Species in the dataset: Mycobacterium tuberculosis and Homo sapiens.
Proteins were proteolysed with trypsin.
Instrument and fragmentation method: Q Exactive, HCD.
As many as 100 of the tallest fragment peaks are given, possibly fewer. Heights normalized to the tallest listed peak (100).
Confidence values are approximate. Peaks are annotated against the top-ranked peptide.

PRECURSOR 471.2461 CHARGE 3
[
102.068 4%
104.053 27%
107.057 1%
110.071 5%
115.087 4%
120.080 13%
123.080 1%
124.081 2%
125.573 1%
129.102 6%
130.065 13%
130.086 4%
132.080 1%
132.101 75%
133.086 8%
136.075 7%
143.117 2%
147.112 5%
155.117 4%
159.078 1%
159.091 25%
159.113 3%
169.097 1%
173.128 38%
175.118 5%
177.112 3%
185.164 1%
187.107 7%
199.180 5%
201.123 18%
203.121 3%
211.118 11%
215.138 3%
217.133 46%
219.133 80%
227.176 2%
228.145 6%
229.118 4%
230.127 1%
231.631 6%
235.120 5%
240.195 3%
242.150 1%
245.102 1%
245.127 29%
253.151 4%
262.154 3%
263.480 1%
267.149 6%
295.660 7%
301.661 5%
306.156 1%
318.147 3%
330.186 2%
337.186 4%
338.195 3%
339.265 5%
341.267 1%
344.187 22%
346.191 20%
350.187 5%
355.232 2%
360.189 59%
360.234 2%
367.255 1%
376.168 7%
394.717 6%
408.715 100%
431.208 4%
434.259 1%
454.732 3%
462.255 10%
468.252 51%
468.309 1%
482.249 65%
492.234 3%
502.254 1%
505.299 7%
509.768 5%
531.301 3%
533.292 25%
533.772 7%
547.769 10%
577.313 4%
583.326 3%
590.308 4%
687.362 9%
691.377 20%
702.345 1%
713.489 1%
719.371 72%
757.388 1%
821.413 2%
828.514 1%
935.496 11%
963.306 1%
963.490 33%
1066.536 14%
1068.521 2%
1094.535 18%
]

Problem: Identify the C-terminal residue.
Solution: Residue: leucine or isoleucine (L/I).

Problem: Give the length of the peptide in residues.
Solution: Residues: 12.

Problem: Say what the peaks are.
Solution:
y1 +L: 132.101
y2 +S: 219.133
b2 +AR: 228.145
b4 +PH: 462.255
b4^2: 231.631
b5 +A: 533.292
b5^2: 267.149
b6 +W: 719.371
b6^2: 360.189
b7^2 +P: 408.715
b8 +F: 963.490
b8^2: 482.249
b9 +M: 1094.535
b9^2: 547.769
y2-H2O: 201.123
b2-NH3: 211.118
b6-NH3: 702.345
a4: 434.259
a5: 505.299
a6: 691.377
a8: 935.496
a9: 1066.536
int VS-CO: 159.113
int VS-H2O: 169.097
int VS: 187.107
int PF-CO: 217.133
int PH: 235.120
int PF: 245.127
int PHA: 306.156
int MVS: 318.147
int PFM: 376.168
int WPF: 431.208
int PHAW: 492.234
imm(M): 104.053
imm(H): 110.071
imm(F): 120.080
imm(W): 159.091

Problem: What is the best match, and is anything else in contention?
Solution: ARPHAWPFMVSL, secure

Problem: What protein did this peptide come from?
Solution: Neutrophil elastase (ELANE, P08246, Homo sapiens), residues 36 to 47.

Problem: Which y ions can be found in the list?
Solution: y1 and y2.

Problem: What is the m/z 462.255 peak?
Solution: Ion b4 is the peak at m/z 462.255: the first 4 residues (ARPH), charge 1+.

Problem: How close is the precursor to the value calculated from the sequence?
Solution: Computed m/z 471.2483, giving -4.7 ppm error.